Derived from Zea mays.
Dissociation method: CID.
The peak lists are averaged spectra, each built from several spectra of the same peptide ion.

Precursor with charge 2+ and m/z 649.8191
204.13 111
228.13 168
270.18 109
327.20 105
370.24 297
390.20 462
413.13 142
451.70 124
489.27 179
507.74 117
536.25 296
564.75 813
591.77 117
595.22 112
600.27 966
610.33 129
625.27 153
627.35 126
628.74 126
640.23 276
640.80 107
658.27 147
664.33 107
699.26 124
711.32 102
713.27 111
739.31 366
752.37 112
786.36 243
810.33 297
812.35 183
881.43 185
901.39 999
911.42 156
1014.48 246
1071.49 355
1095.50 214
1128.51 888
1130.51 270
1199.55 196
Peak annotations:
204.13	y2 +GK
390.20	y3 +W
489.27	y4 +V
786.36	y6 +C[+57.0215]H
901.39	y7 +D
1014.48	y8 +I
507.74	y8(2+)
1071.49	y9 +G
536.25	y9(2+)
1128.51	y10 +G
564.75	y10(2+)
1199.55	y11 +A
600.27	y11(2+)
228.13	b3 +VAG
810.33	b8
1095.50	b10 +VW
591.77	y11-NH3(2+)
640.80	p-H2O(2+)
Sequence: VAGGIDC[+57.0215]HVWGK - near certain, 99%
PTMs: carbamidomethylation on C7; Molecular formula: C57H87N17O16S; Order not shown by the fragments: C7-H8, G11-K12